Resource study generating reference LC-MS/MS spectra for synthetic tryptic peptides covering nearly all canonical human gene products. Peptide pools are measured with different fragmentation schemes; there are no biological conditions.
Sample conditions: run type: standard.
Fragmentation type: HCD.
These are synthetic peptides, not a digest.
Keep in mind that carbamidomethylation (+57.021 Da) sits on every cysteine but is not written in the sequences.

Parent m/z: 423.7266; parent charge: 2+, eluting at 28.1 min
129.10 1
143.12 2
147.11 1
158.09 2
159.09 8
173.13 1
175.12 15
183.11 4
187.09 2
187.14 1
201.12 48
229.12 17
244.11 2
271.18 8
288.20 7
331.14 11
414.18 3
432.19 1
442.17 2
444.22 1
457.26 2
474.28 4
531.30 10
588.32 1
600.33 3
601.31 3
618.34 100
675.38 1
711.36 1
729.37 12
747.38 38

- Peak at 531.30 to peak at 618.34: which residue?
  The interval measures 87.04 and matches serine (S), residue mass 87.03.

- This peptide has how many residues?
  Its length is 7 residues.

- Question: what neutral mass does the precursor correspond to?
  In daltons, 845.439, from (m/z − 1.00728) × 2.

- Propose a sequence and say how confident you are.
  VESGWIR
Reliability: 0.99

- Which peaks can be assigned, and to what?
  158.09 y1-17, 159.09 imm W, 175.12 y1, 201.12 a2, 229.12 b2, 244.11 internal-GW, 271.18 y2-17, 288.20 y2, 331.14 internal-SGW, 444.22 internal-SGWI, 457.26 y3-17, 474.28 y3, 531.30 y4, 600.33 y5-18, 601.31 y5-17, 618.34 y5, 729.37 y6-18, 747.38 y6

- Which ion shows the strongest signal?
  The ion y5 accounts for m/z 618.34: the last 5 residues (SGWIR), charge 1+.

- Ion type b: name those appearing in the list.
  b2.

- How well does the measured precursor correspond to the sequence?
  The theoretical m/z is 423.7271, which gives an error of -1.1 ppm.

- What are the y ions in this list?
  y1, y2, y3, y4, y5 and y6.